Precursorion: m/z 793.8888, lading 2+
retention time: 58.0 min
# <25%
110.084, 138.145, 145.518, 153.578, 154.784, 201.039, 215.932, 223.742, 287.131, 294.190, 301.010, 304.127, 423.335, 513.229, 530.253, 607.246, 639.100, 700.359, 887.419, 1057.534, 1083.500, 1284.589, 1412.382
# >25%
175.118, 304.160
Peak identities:
175.118,y(1)+
287.131,y(2)-NH3+
304.160,y(2)+
513.229,y(4)-NH3+
530.253,y(4)+
700.359,y(6)+
887.419,b(7)+
1057.534,b(9)+
1083.500,y(9)-NH3+
Possible sequences:
- (pyro)-QVLYREDGLPEER, high, 90%
Modifications: cyclisation to pyroglutamate on the N-terminus
Calculated monoisotopic mass: 1585.7736 Da
Matched intensity: 69%
Bonds covered: 4 of 12
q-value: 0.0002
Protein's organism: Nitrospira moscoviensis
Neutral mass: 1585.763 Da
Order not shown by the fragments: Q1-D7, G8-L9, P10-E11

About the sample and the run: The sample under study is from Nitrospira moscoviensis. Recorded for this sample: run type: fraction series; strain: M-1; genome: NZ_CP011801.1; material: cells; medium: NOB mineral salts medium with nitrite; setting: membrane bioreactor, steady state; extract: soluble protein fraction, high pH reversed-phase fractionated; fraction: high pH fraction 2. Enzymatic digestion was performed using trypsin. The data come from Q Exactive.